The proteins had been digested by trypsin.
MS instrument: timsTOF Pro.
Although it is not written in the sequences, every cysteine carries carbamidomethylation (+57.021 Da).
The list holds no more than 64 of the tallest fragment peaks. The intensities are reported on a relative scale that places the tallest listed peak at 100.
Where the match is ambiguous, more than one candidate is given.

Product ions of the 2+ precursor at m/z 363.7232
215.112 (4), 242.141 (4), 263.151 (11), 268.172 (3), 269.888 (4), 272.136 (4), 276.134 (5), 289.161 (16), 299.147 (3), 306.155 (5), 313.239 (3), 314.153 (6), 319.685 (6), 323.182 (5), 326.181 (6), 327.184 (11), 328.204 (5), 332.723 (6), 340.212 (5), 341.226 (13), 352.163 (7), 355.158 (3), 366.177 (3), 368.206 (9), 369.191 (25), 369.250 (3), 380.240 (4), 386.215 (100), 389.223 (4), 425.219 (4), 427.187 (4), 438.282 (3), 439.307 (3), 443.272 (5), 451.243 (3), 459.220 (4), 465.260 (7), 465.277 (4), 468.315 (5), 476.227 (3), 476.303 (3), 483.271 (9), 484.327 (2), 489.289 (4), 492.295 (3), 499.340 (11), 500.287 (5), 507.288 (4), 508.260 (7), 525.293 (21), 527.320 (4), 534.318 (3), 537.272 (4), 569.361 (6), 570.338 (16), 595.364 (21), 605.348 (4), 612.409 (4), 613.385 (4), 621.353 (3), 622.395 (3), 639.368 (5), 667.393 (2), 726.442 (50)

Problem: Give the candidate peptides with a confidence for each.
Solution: ALRPGGR (strong, 85%)

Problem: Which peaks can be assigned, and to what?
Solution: y2-NH3 at 215.11, y5-NH3++ at 263.15, y3-NH3 at 272.14, y3 at 289.16, y6++ at 328.20, b3 at 341.23, y4-H2O at 368.21, y4-NH3 at 369.19, y4 at 386.22, b4 at 438.28, y5-NH3 at 525.29, b6-H2O at 534.32

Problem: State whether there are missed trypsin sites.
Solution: None present.

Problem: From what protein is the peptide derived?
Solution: Methyltransferase (CCNA_03610, A0A0H3CDJ7), residues 139 to 145.

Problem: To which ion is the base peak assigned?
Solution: Peak m/z 386.215 -> y4: the last 4 residues (PGGR), charge 1+.